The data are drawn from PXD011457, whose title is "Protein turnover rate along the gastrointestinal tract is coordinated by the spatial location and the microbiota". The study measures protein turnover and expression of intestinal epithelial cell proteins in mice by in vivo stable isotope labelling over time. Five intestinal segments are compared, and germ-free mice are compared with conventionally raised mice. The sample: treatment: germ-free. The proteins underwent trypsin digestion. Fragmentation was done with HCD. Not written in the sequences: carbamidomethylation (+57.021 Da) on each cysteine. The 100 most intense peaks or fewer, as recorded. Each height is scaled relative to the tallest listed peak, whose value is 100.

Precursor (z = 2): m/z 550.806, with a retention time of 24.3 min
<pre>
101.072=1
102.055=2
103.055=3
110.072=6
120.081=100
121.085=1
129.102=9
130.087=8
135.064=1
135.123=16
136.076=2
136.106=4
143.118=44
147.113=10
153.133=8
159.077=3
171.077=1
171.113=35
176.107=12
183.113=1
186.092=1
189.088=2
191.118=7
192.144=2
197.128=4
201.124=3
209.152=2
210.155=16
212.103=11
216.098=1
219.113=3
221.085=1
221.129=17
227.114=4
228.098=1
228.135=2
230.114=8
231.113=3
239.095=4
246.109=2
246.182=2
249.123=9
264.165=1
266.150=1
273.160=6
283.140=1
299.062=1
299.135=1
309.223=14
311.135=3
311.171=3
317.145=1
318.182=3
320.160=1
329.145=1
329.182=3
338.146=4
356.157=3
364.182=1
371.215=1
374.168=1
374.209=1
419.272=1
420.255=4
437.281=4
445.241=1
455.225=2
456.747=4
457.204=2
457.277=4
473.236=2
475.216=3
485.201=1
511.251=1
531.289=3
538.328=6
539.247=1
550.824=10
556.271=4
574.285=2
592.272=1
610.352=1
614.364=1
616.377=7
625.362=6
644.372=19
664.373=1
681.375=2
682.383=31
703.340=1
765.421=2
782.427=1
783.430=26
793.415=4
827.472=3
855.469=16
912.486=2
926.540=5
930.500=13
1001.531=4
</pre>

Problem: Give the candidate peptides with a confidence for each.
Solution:
* VAFTGSTQVGK[+6.0201], secure

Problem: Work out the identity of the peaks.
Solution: Imm-Q = 101.072 | Imm-F = 120.081 | Imm-F 13C = 121.085 | y1-H2O = 135.123 | y1-NH3 = 136.106 | a2 = 143.118 | y1 = 153.133 | TG internal = 159.077 | ST-H2O internal = 171.077 | b2 = 171.113 | ST internal = 189.088 | AF-CO internal = 191.118 | y2-H2O = 192.144 | y2 = 210.155 | TQ-H2O internal = 212.103 | AF internal = 219.113 | FT-CO internal = 221.129 | TGS-H2O internal = 228.098 | QV internal = 228.135 | TQ internal = 230.114 | FT-H2O internal = 231.113 | TGS internal = 246.109 | FT internal = 249.123 | STQ-H2O internal = 299.135 | y3 = 309.223 | TQV-H2O internal = 311.171 | STQ internal = 317.145 | b3 = 318.182 | AFT internal = 320.160 | TQV internal = 329.182 | GSTQ internal = 374.168 | y4-H2O = 419.272 | y4-NH3 = 420.255 | y4 = 437.281 | y9-H2O^2+ = 456.747 | y5 = 538.328 | y6 = 625.362 | y7-H2O = 664.373 | y7 = 682.383 | y8-H2O = 765.421 | y8 = 783.430 | y9-H2O = 912.486 | y9 = 930.500 | y10 = 1001.531

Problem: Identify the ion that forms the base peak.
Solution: The annotation at m/z 120.081 is Imm-F, which stands for the immonium ion of phenylalanine.

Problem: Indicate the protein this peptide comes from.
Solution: Aldehyde dehydrogenase 1A1 (Aldh1a1, P24549), residues 242 to 252.

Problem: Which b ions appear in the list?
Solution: b2 and b3.